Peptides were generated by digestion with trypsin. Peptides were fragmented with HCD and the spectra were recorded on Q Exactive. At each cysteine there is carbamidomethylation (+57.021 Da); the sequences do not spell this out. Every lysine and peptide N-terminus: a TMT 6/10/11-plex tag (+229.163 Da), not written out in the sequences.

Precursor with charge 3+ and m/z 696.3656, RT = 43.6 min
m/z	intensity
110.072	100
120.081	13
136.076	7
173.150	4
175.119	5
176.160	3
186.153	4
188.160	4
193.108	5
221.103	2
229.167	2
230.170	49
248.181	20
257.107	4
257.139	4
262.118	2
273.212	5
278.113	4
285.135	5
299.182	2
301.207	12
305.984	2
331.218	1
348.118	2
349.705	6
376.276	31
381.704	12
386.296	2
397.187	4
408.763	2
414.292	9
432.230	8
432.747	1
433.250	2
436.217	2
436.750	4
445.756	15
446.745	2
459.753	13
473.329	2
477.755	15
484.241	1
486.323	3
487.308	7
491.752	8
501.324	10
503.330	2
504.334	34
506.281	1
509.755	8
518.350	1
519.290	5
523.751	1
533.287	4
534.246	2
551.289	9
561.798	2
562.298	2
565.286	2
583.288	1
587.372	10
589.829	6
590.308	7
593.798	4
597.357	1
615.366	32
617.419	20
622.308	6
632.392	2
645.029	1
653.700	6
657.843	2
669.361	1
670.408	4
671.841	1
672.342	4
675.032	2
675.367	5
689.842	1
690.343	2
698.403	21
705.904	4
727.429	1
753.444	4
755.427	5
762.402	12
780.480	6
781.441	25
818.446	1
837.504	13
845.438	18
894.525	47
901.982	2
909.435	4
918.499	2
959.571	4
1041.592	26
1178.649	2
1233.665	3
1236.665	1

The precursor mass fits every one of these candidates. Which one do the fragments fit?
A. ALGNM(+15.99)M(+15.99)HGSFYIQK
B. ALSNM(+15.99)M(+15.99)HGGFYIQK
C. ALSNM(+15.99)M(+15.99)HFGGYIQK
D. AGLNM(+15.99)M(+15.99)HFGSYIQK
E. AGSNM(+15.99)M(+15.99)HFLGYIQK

Answer: C, ALSNM(+15.99)M(+15.99)HFGGYIQK. Match counts for b and y ions: 6 for A, 14 for B, 16 for C, 5 for D and 6 for E.

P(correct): 0.99
Peak assignments: Imm-H at 110.072, Imm-F at 120.081, Imm-Y at 136.076, cleaved tag at 230.170, int HF-28 at 257.139, int FGG at 262.118, a1 at 273.212, int GGY at 278.113, int HF at 285.135, b1 at 301.207, y1 at 376.276, a2 at 386.296, b2 at 414.292, a3 at 473.329, y2-18 at 486.323, y2-17 at 487.308, b3 at 501.324, y2 at 504.334, b7^2 at 523.751, a4 at 587.372, y8^2 at 589.829, b4-18 at 597.357, b4 at 615.366, y3 at 617.419, precursor-64^3 at 675.032, b5-64 at 698.403, b5 at 762.402, y4 at 780.480, y5 at 837.504, b6-64 at 845.438, y6 at 894.525, b6 at 909.435, y7 at 1041.592, y8 at 1178.649